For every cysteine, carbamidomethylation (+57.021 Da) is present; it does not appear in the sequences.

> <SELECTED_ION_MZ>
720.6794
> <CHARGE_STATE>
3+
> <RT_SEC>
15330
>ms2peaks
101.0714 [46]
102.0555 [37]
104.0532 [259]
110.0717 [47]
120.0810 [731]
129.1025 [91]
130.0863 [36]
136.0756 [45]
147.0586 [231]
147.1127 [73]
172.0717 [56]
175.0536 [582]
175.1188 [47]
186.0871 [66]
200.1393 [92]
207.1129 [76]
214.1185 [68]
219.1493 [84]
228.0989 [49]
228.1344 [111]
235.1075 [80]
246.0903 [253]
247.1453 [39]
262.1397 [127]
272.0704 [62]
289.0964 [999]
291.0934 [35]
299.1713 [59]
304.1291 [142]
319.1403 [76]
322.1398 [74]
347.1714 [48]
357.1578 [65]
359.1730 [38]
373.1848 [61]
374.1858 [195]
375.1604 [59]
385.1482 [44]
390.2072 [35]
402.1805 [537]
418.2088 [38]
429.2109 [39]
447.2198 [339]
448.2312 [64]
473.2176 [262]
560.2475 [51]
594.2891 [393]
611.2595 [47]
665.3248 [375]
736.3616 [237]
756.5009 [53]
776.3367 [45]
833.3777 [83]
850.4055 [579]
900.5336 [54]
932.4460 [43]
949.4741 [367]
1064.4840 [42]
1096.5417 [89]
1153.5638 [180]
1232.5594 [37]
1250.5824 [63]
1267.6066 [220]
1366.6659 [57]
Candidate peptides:
1. [Carbamyl]-MNLASSFVNGFVNAAFGQDK: 99%
Mods: carbamylation on the N-terminus
Error: +2.7 ppm
Explained intensity: 89%
Protein: 26S proteasome non-ATPase regulatory subunit 2 (PSMD2, Q13200)
Location: 370-389
Measured neutral mass: 2159.016 Da
Stretches of unproven order: S6-F7, G17-Q18
Peaks accounted for: 101.07 Imm-Q | 104.05 Imm-M | 120.08 Imm-F | 129.10 y1-H2O | 130.09 y1-NH3 | 147.06 a1 | 147.11 y1 | 172.07 internal NG | 175.05 b1 | 186.09 internal NA | 200.14 internal NL-CO | 207.11 internal SF-CO | 214.12 internal VN | 219.15 internal FV-CO | 228.13 internal NL | 235.11 internal SF | 247.15 internal FV | 262.14 y2 | 272.07 b2-NH3 | 289.10 b2 | 299.17 internal NLA | 304.13 internal SSF-H2O | 319.14 internal NGF | 322.14 internal SSF | 347.17 internal AAFG | 374.19 a3 | 402.18 b3 | 418.21 internal FVNG | 429.21 y4-H2O | 447.22 y4 | 473.22 b4 | 560.25 b5 | 594.29 y5 | 665.32 y6 | 736.36 y7 | 776.34 b7-H2O | 833.38 y8-NH3 | 850.41 y8 | 932.45 y9-NH3 | 949.47 y9 | 1064.48 b10 | 1096.54 y10 | 1153.56 y11 | 1250.58 y12-NH3 | 1267.61 y12 | 1366.67 y13

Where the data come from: The sample derives from Homo sapiens. The sample: material: cell line; strain: SNU119. Proteins were subjected to digestion with trypsin. The data were collected using HCD fragmentation.